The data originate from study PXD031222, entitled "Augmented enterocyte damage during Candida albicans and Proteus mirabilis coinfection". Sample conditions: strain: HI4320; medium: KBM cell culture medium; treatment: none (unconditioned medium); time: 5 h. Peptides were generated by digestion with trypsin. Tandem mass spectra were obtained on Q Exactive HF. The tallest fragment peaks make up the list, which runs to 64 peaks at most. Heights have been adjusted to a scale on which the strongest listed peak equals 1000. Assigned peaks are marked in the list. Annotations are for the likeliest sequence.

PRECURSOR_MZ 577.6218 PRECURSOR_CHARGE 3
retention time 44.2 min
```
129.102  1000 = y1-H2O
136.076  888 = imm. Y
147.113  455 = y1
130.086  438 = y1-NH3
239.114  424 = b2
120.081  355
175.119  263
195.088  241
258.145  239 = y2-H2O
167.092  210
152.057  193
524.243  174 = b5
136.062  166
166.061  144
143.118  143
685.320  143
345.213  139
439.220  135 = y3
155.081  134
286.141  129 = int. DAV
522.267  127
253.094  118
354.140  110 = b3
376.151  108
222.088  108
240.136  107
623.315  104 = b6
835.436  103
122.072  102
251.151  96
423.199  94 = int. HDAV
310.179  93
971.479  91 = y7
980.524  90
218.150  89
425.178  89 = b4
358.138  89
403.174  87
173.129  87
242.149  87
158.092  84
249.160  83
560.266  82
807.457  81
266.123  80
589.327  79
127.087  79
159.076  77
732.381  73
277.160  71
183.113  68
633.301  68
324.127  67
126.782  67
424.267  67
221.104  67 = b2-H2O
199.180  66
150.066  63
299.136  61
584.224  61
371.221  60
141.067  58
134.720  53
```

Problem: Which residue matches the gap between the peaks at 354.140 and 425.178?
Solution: That is a gap of 71.038, so it matches alanine (A) (residue mass 71.037).

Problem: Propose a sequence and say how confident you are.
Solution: THDAVVHLQQYYEK (0.99)

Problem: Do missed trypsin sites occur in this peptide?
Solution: Missed sites: 0.

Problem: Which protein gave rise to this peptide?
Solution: Phosphate transporter (pitA, B4F021, Proteus mirabilis), residues 263 to 276.

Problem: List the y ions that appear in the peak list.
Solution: y1, y3 and y7.